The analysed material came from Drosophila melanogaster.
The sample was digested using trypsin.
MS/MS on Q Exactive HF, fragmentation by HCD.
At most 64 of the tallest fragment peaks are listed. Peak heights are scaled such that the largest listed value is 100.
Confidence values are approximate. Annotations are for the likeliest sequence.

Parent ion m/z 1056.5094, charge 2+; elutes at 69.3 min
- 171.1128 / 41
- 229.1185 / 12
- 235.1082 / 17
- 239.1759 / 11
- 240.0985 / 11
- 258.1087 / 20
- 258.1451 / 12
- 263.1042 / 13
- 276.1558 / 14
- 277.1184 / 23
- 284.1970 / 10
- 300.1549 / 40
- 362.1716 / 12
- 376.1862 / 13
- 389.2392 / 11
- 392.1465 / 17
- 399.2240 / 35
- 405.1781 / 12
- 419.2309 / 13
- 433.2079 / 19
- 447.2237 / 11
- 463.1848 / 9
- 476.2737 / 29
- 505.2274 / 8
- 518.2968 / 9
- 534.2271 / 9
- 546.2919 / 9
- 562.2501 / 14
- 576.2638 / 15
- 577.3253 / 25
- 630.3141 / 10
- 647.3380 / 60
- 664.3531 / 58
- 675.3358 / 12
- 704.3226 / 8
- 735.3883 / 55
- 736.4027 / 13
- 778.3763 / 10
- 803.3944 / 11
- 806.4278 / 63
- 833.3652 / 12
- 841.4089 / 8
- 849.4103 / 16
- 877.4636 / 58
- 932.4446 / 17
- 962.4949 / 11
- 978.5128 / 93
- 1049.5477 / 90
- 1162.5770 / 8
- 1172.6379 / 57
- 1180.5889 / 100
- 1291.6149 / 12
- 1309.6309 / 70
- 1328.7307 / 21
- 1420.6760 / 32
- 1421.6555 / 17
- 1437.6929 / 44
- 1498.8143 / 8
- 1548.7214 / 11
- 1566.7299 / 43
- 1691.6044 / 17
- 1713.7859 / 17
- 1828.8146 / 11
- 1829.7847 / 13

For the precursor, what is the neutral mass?
2111.004 Da; that is (m/z − 1.00728) times 2.

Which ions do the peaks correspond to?
276.1558 (y2 +EK), 389.2392 (y3 +L), 476.2737 (y4 +S), 577.3253 (y5 +T), 664.3531 (y6 +S), 735.3883 (y7 +A), 806.4278 (y8 +A), 877.4636 (y9 +A), 978.5128 (y10 +T), 1049.5477 (y11 +A), 1180.5889 (y12 +M), 1309.6309 (y13 +E), 1437.6929 (y14 +Q), 1566.7299 (y15 +E), 1713.7859 (y16 +F), 1828.8146 (y17 +D), 171.1128 (b2 +VA), 284.1970 (b3 +L), 399.2240 (b4 +D), 546.2919 (b5 +F), 675.3358 (b6 +E), 803.3944 (b7 +Q), 932.4446 (b8 +E), 258.1451 (y2-H2O), 1162.5770 (y12-H2O), 1291.6149 (y13-H2O), 1420.6760 (y14-NH3), 1548.7214 (y15-H2O), 518.2968 (a5), 647.3380 (a6), 229.1185 (LD internal), 235.1082 (DF-CO internal), 240.0985 (EQ-H2O internal), 258.1087 (EQ internal), 263.1042 (DF internal), 277.1184 (FE internal), 300.1549 (ALD internal), 376.1862 (LDF internal), 392.1465 (DFE internal), 405.1781 (FEQ internal), 447.2237 (ALDF internal), 505.2274 (LDFE internal)

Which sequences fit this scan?
VALDFEQEMATAAASTSLEK
Confidence: confident, 99%

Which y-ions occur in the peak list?
y2, y3, y4, y5, y6, y7, y8, y9, y10, y11, y12, y13, y14, y15, y16 and y17.